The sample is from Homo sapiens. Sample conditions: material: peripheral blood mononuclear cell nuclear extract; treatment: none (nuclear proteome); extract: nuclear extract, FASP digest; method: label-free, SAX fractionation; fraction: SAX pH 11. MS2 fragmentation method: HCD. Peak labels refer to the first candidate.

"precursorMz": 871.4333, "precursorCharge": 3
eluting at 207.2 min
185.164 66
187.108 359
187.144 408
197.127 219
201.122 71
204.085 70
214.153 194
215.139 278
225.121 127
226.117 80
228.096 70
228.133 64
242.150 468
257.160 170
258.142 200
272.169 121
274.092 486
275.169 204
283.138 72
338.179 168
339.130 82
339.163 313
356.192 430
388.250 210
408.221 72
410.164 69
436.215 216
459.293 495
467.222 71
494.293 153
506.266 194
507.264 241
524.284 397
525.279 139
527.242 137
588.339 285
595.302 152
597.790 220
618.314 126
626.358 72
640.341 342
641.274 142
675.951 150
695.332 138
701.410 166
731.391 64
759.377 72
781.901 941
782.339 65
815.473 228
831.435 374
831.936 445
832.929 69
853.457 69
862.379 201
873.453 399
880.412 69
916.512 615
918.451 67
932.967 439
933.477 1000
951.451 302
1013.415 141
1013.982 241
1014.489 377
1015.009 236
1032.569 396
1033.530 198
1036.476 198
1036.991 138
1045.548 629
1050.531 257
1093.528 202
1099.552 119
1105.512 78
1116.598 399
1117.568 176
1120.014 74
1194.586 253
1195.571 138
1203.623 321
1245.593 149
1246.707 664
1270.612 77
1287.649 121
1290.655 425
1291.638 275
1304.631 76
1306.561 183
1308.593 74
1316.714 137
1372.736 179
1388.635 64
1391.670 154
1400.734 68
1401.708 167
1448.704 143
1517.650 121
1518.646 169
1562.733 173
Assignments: y2+ 275.17 | y3+ 388.25 | y4+ 459.29 | y5+ 588.34 | y6+ 701.41 | y7+ 815.47 | y8+ 916.51 | y9+ 1045.55 | y10+ 1116.60 | y11+ 1203.62 | y12+ 1290.66 | y14+ 1448.70 | y15++ 781.90 | y16++ 831.44 | b2+ 242.15 | b3+ 356.19 | b5+ 524.28 | b9+ 880.41 | b10+ 951.45 | b11+ 1050.53 | y2-H2O+ 257.16 | y2-NH3+ 258.14 | y10-NH3+ 1099.55 | y21-NH3++ 1036.48 | b2-NH3+ 225.12 | b3-H2O+ 338.18 | b3-NH3+ 339.16 | b4-NH3+ 436.22 | b5-H2O+ 506.27 | b5-NH3+ 507.26 | b14-H2O+ 1304.63 | b15-H2O+ 1391.67 | a2+ 214.15 | internal-LN 228.13 | internal-NPA 283.14 | y16++ M+1 831.94
Candidate: QLNPAPDGSAVNGTSSAETNLEALQK
Match confidence: confident
Formula: C108H178N32O43 | Calculated mass: 2611.2726 Da | Bonds covered: 18 of 25 | Taxon: Homo sapiens | Residues whose order the peaks leave open: Q1-L2, P4-A5, P6-S9, G13-T14, Q25-K26